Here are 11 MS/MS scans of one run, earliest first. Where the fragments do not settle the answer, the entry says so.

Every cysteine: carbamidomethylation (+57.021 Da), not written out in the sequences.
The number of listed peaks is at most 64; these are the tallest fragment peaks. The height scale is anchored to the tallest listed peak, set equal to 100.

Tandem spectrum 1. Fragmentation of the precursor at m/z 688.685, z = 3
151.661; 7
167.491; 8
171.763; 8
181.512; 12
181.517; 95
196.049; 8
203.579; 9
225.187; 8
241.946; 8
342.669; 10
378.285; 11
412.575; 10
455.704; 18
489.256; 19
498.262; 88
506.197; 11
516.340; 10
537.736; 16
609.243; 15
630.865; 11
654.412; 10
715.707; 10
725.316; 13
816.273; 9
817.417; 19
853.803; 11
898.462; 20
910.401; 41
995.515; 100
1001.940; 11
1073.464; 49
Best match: not identified

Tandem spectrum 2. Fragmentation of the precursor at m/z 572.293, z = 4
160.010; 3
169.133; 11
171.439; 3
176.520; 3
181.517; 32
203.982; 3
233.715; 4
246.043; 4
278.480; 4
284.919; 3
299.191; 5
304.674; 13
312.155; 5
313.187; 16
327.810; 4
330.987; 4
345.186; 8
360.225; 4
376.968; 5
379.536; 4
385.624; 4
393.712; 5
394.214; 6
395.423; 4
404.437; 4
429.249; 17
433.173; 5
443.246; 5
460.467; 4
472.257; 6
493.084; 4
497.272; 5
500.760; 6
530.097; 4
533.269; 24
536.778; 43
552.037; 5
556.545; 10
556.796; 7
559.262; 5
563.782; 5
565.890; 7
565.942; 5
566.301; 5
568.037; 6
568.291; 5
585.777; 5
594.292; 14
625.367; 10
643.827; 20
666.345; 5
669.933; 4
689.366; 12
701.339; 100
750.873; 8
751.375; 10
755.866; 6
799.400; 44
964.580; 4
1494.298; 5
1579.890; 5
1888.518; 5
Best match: unknown

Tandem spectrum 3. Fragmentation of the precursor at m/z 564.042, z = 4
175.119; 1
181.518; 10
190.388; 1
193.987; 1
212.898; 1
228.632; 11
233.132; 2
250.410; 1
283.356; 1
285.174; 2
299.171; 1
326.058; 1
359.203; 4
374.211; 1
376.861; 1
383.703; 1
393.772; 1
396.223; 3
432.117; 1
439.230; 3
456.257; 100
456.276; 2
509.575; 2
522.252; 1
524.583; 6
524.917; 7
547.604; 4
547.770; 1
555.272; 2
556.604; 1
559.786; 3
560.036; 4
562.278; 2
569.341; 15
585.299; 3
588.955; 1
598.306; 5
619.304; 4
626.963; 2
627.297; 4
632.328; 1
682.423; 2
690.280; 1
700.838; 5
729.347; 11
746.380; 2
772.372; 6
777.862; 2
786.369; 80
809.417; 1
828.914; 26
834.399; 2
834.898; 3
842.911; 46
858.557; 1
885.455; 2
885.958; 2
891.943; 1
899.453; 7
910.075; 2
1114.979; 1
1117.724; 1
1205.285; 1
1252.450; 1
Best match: unidentified

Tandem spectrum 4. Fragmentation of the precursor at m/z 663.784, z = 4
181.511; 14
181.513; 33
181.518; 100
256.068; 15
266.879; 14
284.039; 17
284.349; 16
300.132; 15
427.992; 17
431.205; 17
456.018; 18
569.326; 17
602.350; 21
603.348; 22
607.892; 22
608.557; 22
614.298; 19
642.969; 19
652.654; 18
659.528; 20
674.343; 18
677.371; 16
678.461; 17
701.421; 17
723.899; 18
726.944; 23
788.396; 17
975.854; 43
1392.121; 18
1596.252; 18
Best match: no reliable match

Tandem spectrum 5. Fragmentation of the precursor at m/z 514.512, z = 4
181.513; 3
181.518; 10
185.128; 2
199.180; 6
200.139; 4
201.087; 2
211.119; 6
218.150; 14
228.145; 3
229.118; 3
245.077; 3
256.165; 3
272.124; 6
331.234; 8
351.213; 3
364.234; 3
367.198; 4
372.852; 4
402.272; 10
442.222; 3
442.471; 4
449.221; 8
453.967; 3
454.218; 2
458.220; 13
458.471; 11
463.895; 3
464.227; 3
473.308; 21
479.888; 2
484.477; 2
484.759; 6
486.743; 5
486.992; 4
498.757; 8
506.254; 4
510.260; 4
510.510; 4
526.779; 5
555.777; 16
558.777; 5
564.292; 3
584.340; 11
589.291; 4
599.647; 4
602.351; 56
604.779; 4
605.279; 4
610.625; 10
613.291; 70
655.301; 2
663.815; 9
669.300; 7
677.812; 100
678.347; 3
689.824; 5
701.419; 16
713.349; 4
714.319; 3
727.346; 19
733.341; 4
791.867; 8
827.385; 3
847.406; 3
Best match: unassigned

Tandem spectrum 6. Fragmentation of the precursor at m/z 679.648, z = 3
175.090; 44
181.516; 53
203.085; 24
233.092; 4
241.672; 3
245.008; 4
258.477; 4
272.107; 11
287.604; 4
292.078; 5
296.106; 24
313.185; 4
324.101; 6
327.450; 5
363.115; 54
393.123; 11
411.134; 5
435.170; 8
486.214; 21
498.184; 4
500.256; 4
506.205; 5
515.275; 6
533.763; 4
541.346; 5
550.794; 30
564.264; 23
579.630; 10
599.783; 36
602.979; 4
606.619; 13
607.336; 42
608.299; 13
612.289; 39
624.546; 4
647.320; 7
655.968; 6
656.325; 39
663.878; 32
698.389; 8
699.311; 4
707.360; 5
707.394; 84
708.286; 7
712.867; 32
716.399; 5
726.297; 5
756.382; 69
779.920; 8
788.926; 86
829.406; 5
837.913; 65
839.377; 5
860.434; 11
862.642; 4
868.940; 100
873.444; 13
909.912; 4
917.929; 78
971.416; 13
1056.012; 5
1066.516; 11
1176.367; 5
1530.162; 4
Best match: not identified

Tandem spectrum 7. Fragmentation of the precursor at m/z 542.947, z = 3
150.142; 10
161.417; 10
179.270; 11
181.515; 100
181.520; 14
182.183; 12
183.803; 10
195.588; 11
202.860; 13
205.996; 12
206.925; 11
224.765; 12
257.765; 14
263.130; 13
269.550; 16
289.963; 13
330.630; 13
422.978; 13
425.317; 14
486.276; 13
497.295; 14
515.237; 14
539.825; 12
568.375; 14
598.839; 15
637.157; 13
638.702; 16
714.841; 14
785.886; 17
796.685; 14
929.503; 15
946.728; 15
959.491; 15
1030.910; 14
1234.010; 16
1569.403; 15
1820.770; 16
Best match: none found

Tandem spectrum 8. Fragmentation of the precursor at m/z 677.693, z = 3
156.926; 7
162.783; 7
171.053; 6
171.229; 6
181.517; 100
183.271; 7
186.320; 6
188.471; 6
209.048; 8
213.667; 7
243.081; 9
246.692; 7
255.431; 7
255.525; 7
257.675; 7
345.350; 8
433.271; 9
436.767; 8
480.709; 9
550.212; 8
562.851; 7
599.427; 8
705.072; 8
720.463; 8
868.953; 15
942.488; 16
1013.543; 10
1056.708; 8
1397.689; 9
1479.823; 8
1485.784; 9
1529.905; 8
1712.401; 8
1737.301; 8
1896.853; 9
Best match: M[Oxidation]LHGAHRKAAEPGLAGTAAR 0.60 or another sequence or form 0.40
Ion assignments:
942.488	y10
1013.543	y11
1485.784	b14

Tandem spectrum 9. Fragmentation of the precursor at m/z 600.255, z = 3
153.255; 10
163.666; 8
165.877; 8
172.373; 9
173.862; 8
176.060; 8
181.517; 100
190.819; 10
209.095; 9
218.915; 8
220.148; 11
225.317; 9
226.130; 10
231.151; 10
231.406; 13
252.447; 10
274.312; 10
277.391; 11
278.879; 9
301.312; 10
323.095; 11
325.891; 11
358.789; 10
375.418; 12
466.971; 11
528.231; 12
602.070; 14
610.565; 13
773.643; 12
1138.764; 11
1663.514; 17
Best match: unknown

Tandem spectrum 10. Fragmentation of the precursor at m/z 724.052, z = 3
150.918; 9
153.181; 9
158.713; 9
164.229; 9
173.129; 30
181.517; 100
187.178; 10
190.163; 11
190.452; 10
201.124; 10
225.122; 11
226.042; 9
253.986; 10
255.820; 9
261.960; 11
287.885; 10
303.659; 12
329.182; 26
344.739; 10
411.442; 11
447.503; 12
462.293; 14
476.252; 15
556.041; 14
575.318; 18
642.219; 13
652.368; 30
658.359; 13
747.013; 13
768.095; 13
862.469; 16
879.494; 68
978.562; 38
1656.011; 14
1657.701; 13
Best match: no confident match

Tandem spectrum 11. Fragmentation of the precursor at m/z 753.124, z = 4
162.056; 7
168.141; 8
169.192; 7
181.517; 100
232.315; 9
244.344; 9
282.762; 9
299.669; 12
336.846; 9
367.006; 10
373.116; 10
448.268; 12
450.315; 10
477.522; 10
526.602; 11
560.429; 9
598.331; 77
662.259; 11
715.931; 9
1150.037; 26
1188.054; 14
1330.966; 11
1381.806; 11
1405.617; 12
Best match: GENKWVDKIYQLMDNVDSYIPTPQR 0.60 or another sequence or form 0.40
Ion assignments:
299.669	y5(2+)
598.331	y5
1150.037	b19(2+)

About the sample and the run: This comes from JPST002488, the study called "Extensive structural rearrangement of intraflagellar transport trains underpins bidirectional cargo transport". Source species: Chlamydomonas reinhardtii. Deciliated cilia cross-linked in situ with 1 mM DSSO, acetone precipitated, reduced, alkylated, digested with trypsin/LysC, C18 desalted, fractionated by Superdex 30 size exclusion chromatography; Orbitrap Eclipse LC-MS with FAIMS at several compensation voltages. Sample conditions: strain: CC-4422 (dhc1b-3, mt+); genotype: dhc1b-3 temperature-sensitive dynein-2 heavy chain mutant; material: cilia; treatment: 34 °C for 10 hours, in situ DSSO cross-linking; medium: Tris-acetate-phosphate (TAP); extract: DSSO cross-linked peptides, size exclusion chromatography fraction; fraction: SEC C4. The protease used was trypsin. Acquired on Orbitrap Eclipse.